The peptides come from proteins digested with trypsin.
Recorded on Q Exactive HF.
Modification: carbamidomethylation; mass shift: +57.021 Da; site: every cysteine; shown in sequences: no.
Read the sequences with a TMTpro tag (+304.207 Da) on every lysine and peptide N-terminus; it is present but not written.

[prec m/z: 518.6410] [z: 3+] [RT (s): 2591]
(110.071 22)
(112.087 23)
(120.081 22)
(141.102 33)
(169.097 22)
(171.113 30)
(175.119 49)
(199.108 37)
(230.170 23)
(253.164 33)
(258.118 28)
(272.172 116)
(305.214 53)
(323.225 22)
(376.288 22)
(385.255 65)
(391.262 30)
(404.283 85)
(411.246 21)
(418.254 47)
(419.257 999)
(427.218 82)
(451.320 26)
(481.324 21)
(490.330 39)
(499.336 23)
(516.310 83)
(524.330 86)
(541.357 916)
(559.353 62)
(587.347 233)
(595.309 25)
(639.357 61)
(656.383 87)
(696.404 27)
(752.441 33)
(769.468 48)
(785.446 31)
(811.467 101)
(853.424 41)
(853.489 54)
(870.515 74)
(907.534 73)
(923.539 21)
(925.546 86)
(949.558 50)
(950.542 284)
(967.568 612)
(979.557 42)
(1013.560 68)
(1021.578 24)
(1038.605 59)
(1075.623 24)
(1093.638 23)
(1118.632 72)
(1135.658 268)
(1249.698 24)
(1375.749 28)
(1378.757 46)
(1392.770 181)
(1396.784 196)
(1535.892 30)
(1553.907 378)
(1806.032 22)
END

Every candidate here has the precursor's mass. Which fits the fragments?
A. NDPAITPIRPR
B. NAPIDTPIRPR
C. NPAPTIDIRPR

C. Matching the b and y ions to the spectrum gives 6 for A, 8 for B and 14 for C.

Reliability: confident, 99%
What each peak is:
y(1): 175.119
y(2): 272.172
y(4): 541.357
y(5): 656.383
y(6): 769.468
y(7): 870.515
y(8): 967.568
y(9): 1038.605
y(10): 1135.658
b(1): 419.257
b(2): 516.310
b(3): 587.347
b(5): 785.446
b(7): 1013.560
y(3)-17: 411.246
y(4)-17: 524.330
y(5)-17: 639.357
y(6)-17: 752.441
y(7)-17: 853.489
y(8)-18: 949.558
y(8)-17: 950.542
y(9)-17: 1021.578
y(10)-17: 1118.632
a(1): 391.262
a(3): 559.353
precursor: 1553.907
int. PA-28: 141.102
int. PA: 169.097
int. PT-28: 171.113
int. PT: 199.108
int. PTID: 427.218
int. PAPTID: 595.309
int. PTIDIR: 696.404
imm(R-17): 112.087
cleaved tag: 305.214